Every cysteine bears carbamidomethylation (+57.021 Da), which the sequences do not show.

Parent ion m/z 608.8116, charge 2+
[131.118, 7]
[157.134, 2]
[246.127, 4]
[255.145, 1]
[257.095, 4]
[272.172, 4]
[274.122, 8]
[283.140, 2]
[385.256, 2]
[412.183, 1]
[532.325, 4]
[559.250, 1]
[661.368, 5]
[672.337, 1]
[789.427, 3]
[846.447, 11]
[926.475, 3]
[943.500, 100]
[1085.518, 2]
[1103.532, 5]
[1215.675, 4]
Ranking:
#1 ICPGQEFLPR - 99%
Elemental formula: C54H85N15O15S
Mass error: +1.3 ppm
Explained intensity: 90%
Cleavages seen: 8 of 9
Protein match: Rab proteins geranylgeranyltransferase component A (LOC113508531, A0A7E5X2K3)
Position in protein: 489-498
Taxon: Trichoplusia ni
Observed mass: 1215.609 Da
Order taken from the database: P9-R10
Fragment matches:
272.172 y2
385.256 y3
532.325 y4
661.368 y5
789.427 y6
846.447 y7
943.500 y8
1103.532 y9
274.122 b2
255.145 y2-NH3
926.475 y8-NH3
1085.518 y9-H2O
246.127 a2
283.140 internal PGQ
412.183 internal PGQE
559.250 internal PGQEF
672.337 internal PGQEFL

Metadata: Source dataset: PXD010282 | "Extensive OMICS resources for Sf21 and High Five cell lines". Species listed for the study: Spodoptera frugiperda and Trichoplusia ni. Sample conditions: strain: High Five; material: cells; extract: tryptic peptides, high pH reversed-phase prefractionated; method: MaxQuant Andromeda peak list, HCD FTMS. The sample was digested using trypsin. Charge deconvolution was applied to those fragments whose charge was readable.